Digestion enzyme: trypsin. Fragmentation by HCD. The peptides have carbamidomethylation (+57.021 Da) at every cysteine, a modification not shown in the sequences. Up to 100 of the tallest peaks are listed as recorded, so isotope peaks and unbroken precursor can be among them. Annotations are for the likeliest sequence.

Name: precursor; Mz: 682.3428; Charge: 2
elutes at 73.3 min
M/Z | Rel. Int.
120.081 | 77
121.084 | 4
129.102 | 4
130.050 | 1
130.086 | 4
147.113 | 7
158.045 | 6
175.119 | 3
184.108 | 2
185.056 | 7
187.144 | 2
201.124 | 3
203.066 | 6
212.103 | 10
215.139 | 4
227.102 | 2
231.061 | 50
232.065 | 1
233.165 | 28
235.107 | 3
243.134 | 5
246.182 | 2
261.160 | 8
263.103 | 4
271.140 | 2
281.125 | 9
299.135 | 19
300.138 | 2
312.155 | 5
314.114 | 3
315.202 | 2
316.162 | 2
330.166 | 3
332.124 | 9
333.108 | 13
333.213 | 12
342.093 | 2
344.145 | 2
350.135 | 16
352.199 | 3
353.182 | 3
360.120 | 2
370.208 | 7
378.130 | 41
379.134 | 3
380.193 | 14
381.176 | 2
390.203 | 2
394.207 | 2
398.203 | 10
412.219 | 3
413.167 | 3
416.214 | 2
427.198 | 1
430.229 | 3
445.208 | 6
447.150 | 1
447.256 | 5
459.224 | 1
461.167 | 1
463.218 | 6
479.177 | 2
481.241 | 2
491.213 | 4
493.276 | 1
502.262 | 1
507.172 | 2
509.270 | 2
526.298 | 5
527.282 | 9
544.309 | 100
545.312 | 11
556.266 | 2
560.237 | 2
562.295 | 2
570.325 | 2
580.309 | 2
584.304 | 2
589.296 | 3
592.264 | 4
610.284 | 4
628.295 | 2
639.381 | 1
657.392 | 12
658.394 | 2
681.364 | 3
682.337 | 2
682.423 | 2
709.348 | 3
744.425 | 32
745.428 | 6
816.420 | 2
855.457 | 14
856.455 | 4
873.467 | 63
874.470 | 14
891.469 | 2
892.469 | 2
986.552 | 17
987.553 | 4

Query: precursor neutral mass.
1362.671 Da; that is (m/z − 1.00728) times 2.

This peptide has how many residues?
Residues: 12.

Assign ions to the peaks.
- y5, 544.309
- imm(F), 120.081
- y8, 873.467
- b2, 231.061
- b3, 378.130
- y7, 744.425
- internal FI-28, 233.165
- internal PNS, 299.135
- y9, 986.552
- a3, 350.135
- y8 isotope, 874.470
- y8-18, 855.457
- y6, 657.392
- y3, 333.213
- y5 isotope, 545.312
- internal PNSV, 398.203
- internal PN, 212.103
- y5-17, 527.282
- internal PNS-18, 281.125
- internal FI, 261.160
- y1, 147.113
- a4, 463.218
- a2, 203.066
- y7 isotope, 745.428
- y5-18, 526.298
- y4, 447.256
- internal IE, 243.134
- internal IES-18, 312.155
- y8-18 isotope, 856.455
- b4, 491.213
- y1-18, 129.102
- y9 isotope, 987.553
- y1-17, 130.086
- internal IE-28, 215.139
- internal DF, 263.103
- imm(F) isotope, 121.084
- internal IES, 330.166
- internal DF-28, 235.107
- internal SL, 201.124
- internal SLPN, 412.219
- b3 isotope, 379.134
- y4-17, 430.229
- internal FIE, 390.203
- b3-18, 360.120
- y2, 246.182
- y6 isotope, 658.394
- precursor^2+, 682.337
- y3-18, 315.202
- internal PN-28, 184.108
- internal PNS isotope, 300.138
- y6-18, 639.381
- b2 isotope, 232.065

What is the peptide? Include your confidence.
N[Deamidated]DFIESLPNSVK
How sure: 0.99

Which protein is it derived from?
Nucleosome assembly protein 1-like 5 (NAP1L5, Q96NT1), residues 67 to 78.

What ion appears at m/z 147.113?
mz=147.113; ion=y1; description=the last residue (K), charge 1+